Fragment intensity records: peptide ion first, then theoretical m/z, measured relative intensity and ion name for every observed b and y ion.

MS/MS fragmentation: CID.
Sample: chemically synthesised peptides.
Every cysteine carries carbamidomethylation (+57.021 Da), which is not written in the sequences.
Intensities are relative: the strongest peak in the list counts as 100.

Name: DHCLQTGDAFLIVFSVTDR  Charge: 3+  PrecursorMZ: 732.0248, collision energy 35
253.093 2 b2
290.146 19 y2
378.161 2 b6 2+
391.194 35 y3
412.219 1 y7 2+
413.124 1 b3
464.185 2 b8 2+
468.761 5 y8 2+
490.262 58 y4
499.703 5 b9 2+
525.303 5 y9 2+
526.208 2 b4
573.238 13 b10 2+
577.294 79 y5
598.837 5 y10 2+
629.780 38 b11 2+
634.356 4 y11 2+
654.266 6 b5
686.322 90 b12 2+
691.869 3 y12 2+
720.380 19 y13 2+
724.362 79 y6
735.856 6 b13 2+
755.314 3 b6
770.904 2 y14 2+
809.390 100 b14 2+
812.336 2 b7
823.431 57 y7
834.933 4 y15 2+
852.906 80 b15 2+
891.475 2 y16 2+
902.440 19 b16 2+
927.362 4 b8
936.515 29 y8
952.964 71 b17 2+
971.491 4 y17 2+
998.400 6 b9
1010.478 15 b18 2+
1040.020 2 y18 2+
1049.599 7 y9
1145.468 9 b10
1196.667 2 y10
1258.552 6 b11
1371.636 3 b12

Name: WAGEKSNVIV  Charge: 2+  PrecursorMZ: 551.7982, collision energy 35
231.170 8 y2
258.124 4 b2
315.145 1 b3
387.182 1 b7 2+
436.717 19 b8 2+
444.188 6 b4
458.759 3 y9 2+
493.259 100 b9 2+
531.314 2 y5
572.283 3 b5
659.315 2 b6
788.451 1 y7
845.473 13 y8
872.426 53 b8
916.510 1 y9
985.510 8 b9

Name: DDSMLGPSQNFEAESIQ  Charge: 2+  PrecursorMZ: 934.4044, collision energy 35
318.093 10 b3
347.193 14 y3
449.134 10 b4
476.235 14 y4
547.272 10 y5
562.218 46 b5
619.239 22 b6
676.315 12 y6
716.292 14 b7
803.324 40 b8
823.383 22 y7
937.426 6 y8
1045.426 8 b10
1065.485 12 y9
1152.517 10 y10
1192.494 22 b11
1249.570 38 y11
1306.591 100 y12
1321.536 28 b12
1392.574 10 b13
1419.675 52 y13
1521.616 38 b14
1550.716 20 y14
1608.648 12 b15
1721.732 72 b16

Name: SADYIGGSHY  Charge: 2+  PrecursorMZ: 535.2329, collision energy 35
159.076 4 b2
182.081 5 y1
274.103 16 b3
319.140 3 y2
406.172 3 y3
437.167 26 b4
444.696 8 b9 2+
456.198 5 y8 2+
463.194 19 y4
520.215 100 y5
550.251 37 b5
607.272 10 b6
633.299 48 y6
664.294 2 b7
751.326 2 b8
796.362 15 y7
888.385 12 b9
911.389 32 y8

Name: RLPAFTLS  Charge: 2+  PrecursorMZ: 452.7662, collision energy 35
219.134 6 y2
270.192 2 b2
320.182 6 y3
343.703 4 b6 2+
400.245 100 b7 2+
438.282 4 b4
585.351 10 b5
635.340 3 y6
686.398 26 b6
799.482 9 b7

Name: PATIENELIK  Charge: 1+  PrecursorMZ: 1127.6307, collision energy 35
373.281 5 y3
383.229 5 b4
502.324 6 y4
512.271 23 b5
616.366 39 y5
626.314 16 b6
745.409 23 y6
755.357 60 b7
858.493 12 y7
868.441 100 b8
959.541 22 y8
981.525 77 b9
1030.578 6 y9

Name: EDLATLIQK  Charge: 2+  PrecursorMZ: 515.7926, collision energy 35
147.113 3 y1
245.077 9 b2
275.171 18 y2
358.161 8 b3
388.255 34 y3
393.758 9 y7 2+
429.198 11 b4
451.271 5 y8 2+
501.340 95 y4
530.246 3 b5
602.387 100 y5
643.330 5 b6
673.424 42 y6
756.414 5 b7
786.508 15 y7
884.472 5 b8
901.535 6 y8

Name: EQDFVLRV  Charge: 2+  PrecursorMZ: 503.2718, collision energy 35
258.108 3 b2
274.187 56 y2
373.135 2 b3
374.721 2 y6 2+
387.271 100 y3
444.732 33 b7 2+
486.340 73 y4
520.204 1 b4
619.272 2 b5
633.408 9 y5
732.356 2 b6
748.435 18 y6

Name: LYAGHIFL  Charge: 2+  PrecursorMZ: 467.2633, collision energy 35
277.155 33 b2
279.170 7 y2
348.192 5 b3
392.254 5 y3
401.716 15 b7 2+
410.721 5 y7 2+
529.313 1 y4
542.272 3 b5
586.335 9 y5
655.356 9 b6
657.372 100 y6
802.425 20 b7
820.435 9 y7

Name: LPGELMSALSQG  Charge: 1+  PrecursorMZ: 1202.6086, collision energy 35
397.208 23 b4
510.292 9 b5
641.333 13 b6
693.324 6 y7
728.365 8 b7
799.402 72 b8
806.408 6 y8
912.486 70 b9
935.450 2 y9
992.472 10 y10
999.518 14 b10
1089.525 14 y11
1127.577 100 b11

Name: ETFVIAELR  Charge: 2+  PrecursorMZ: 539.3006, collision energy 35
175.119 3 y1
231.098 3 b2
288.203 14 y2
378.166 4 b3
417.246 23 y3
424.255 7 y7 2+
474.779 1 y8 2+
477.234 11 b4
488.283 100 y4
590.318 9 b5
601.367 87 y5
661.356 4 b6
700.435 14 y6
790.398 3 b7
847.504 14 y7
903.482 2 b8